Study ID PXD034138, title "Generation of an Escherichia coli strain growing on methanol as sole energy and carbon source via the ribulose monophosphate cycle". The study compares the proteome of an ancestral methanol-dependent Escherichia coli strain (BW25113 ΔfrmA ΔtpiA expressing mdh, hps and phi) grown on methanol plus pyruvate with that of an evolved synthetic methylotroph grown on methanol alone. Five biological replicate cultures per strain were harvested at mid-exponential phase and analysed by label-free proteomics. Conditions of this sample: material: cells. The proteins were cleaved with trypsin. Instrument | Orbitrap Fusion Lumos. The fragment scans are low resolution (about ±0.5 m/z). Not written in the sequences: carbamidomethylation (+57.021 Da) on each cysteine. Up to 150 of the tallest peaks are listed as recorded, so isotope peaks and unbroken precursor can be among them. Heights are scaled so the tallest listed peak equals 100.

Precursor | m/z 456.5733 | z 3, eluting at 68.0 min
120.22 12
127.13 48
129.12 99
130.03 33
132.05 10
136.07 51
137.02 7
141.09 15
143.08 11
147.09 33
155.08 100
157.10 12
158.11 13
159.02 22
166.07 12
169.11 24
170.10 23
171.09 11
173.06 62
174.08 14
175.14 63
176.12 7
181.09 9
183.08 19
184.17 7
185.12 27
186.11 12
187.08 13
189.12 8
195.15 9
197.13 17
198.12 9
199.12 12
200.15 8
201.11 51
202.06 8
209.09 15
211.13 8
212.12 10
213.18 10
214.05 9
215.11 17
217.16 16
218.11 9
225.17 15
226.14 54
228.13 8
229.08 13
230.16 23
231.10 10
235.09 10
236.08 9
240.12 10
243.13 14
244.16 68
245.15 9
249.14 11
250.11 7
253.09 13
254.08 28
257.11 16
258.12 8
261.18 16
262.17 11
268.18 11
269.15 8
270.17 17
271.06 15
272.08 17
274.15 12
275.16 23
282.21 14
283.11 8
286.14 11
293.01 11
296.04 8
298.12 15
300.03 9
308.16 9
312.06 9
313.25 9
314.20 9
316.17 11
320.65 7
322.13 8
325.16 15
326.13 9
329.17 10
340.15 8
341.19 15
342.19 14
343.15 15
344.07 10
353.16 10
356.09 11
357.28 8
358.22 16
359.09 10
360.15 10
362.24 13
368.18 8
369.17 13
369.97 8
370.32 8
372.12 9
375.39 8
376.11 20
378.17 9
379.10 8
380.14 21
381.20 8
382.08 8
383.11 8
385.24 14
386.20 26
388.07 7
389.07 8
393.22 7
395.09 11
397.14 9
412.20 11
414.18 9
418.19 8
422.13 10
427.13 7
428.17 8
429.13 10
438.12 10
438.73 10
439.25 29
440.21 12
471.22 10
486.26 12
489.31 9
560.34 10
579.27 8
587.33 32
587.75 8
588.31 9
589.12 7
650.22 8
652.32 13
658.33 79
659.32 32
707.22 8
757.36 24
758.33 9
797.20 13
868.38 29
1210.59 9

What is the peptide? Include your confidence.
{"AEADISEYITKK": "99%"}

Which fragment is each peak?
y1 +K = 147.09, y2 +K = 275.16, y4 +IT = 489.31, y5 +Y = 652.32, y7 +SE = 868.38, b2 +AE = 201.11, b3 +A = 272.08, b6 +DIS = 587.33, y1-H2O = 129.12, y3-H2O = 358.22, b2-H2O = 183.08, b3-H2O = 254.08, a2 = 173.06, a3 = 244.16, imm(Y) = 136.07